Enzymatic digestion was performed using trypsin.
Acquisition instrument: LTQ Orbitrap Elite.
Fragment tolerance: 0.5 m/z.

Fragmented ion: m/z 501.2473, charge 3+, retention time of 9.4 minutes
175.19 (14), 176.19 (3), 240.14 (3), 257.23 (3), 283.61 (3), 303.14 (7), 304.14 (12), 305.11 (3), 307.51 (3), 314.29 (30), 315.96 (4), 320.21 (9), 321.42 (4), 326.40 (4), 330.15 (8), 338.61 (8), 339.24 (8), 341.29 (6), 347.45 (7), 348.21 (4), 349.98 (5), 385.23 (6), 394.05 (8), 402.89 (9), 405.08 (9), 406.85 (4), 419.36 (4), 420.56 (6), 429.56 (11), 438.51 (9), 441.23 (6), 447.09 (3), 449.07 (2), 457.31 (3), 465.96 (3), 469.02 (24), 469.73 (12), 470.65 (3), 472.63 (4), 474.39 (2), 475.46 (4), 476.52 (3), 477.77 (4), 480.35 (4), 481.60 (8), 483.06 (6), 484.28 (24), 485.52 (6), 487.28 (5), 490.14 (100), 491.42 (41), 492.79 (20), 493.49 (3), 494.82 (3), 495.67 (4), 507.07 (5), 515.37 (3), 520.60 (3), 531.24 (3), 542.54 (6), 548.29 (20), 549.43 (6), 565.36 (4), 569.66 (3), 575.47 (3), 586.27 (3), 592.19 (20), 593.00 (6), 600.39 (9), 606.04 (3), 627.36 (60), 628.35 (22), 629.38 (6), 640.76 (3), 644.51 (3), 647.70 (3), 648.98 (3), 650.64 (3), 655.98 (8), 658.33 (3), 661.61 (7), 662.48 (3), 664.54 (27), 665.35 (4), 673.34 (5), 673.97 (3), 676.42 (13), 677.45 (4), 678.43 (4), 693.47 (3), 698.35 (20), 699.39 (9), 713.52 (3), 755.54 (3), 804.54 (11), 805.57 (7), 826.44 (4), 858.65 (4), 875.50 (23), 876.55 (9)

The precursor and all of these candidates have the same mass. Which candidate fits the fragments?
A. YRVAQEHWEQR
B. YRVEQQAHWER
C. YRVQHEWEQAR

B, which is YRVEQQAHWER. Series b and y, matched ions: 11 for A, 22 for B and 9 for C.

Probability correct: 99%
Peaks accounted for: 490.14 -> y3, 627.36 -> y4, 314.29 -> y4(2+), 664.54 -> b10(2+), 875.50 -> b7, 628.35 -> y4 M+1, 548.29 -> b4, 592.19 -> y9(2+), 698.35 -> y5, 175.19 -> y1, 676.42 -> b5, 304.14 -> y2, 804.54 -> b6, 320.21 -> b2, 876.55 -> b7 M+1, 438.51 -> b7(2+), 402.89 -> b6(2+), 699.39 -> y5 M+1, 549.43 -> b4 M+1, 826.44 -> y6, 677.45 -> b5 M+1, 419.36 -> b3